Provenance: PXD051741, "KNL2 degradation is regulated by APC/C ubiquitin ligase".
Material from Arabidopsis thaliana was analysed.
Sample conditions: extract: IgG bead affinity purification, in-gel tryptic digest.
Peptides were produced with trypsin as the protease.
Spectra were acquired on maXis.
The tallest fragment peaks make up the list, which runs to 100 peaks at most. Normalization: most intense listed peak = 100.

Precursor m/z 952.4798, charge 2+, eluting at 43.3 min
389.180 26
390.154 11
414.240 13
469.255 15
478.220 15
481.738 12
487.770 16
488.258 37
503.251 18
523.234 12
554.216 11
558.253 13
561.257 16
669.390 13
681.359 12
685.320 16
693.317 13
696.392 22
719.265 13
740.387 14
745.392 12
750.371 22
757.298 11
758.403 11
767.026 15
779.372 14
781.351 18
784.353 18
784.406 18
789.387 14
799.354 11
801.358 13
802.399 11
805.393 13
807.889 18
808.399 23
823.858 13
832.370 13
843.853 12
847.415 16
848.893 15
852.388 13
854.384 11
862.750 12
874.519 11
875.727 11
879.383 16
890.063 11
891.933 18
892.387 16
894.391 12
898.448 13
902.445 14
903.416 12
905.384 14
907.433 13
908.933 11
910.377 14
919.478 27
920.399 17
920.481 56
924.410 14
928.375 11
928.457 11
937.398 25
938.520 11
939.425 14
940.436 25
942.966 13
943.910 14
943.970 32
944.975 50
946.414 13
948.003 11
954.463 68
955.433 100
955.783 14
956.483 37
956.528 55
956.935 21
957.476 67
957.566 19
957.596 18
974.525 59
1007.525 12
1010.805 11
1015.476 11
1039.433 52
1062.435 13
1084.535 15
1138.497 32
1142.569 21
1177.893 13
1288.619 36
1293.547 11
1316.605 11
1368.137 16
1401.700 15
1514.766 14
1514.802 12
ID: M(ox)ELLLQQSVGHAESAFK
Conf.: 0.90
Chemical formula: C83H134N22O27S
Theoretical neutral mass: 1902.9509 Da
Mass error: -3.1 ppm
Share of listed intensity explained: 12%
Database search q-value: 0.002
Identified fragments: {"789.387": "y7+", "1288.619": "y12+", "1401.700": "y13+ +L", "1514.802": "y14+ +L", "503.251": "b4+", "928.457": "y9-NH3+", "1015.476": "y10-NH3+", "1142.569": "y11-H2O+", "920.481": "prec-CH4SO++", "943.970": "prec-NH3++"}